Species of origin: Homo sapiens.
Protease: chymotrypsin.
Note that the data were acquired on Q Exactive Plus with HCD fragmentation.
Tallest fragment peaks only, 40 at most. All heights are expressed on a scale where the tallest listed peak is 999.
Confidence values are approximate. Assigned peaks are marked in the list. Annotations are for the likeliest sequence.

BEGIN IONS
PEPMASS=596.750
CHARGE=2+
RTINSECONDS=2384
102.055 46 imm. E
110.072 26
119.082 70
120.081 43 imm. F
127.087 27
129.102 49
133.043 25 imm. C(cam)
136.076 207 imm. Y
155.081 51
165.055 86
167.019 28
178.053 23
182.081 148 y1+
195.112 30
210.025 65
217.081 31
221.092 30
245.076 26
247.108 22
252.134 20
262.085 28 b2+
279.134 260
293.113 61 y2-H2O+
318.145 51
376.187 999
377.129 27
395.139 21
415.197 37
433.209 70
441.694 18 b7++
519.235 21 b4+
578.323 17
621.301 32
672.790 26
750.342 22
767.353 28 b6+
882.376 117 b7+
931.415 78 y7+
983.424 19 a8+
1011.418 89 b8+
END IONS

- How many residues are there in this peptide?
  The peptide has 9 residues.

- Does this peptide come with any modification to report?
  Yes, this peptide carries carbamidomethylation on C2.

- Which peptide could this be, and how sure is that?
  TC[Carbamidomethyl]TRFTDEY, high, 99%